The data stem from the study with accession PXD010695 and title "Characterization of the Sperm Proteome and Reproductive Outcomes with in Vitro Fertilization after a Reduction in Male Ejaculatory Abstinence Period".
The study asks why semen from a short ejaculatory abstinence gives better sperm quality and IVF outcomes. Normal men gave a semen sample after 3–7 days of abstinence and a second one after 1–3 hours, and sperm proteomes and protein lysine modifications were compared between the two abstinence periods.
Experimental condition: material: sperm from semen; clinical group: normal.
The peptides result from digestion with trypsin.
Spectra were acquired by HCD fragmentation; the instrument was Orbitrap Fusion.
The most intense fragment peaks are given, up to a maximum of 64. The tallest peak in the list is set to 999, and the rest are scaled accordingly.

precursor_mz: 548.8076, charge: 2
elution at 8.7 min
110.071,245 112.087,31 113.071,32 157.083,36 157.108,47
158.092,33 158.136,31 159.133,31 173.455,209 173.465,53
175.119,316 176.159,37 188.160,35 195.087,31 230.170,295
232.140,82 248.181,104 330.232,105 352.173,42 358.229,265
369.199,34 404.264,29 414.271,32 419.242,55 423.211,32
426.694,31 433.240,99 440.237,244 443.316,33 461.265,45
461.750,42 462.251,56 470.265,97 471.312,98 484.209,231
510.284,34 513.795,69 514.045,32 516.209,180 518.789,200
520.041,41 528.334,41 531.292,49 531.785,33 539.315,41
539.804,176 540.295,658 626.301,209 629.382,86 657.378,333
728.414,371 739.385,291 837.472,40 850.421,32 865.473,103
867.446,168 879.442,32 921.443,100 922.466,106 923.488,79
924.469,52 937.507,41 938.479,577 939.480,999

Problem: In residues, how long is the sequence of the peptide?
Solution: Residues: 8.

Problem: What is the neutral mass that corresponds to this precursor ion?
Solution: That works out to 1095.601 Da: (m/z − 1.00728) × 2.

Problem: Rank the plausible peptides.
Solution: (tmt)-QLGEAHGR - almost certain, 99%

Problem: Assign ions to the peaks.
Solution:
mz,ion
110.071,imm H
112.087,imm R-NH3
157.108,y1-H2O+
158.092,y1-NH3+
175.119,y1+
195.087,int. HG
230.170,tag ion
232.140,y2+
330.232,a1+
352.173,y3-NH3+
358.229,b1+
369.199,y3+
423.211,y4-NH3+
433.240,b6++
440.237,y4+
443.316,a2+
461.750,b7++
471.312,b2+
528.334,b3+
539.804,p-H2O++
540.295,p-NH3++
626.301,y6+
629.382,a4+
657.378,b4+
728.414,b5+
739.385,y7+
865.473,b6+

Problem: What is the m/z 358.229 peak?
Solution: For m/z 358.229, the assignment is b1+: the first residue (Q), charge 1+.

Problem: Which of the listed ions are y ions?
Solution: y1, y2, y3, y4, y6 and y7.

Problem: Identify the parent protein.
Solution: Early endosome antigen 1 (EEA1, Q15075), residues 429 to 436.

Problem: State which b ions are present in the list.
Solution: b1, b2, b3, b4, b5, b6 and b7.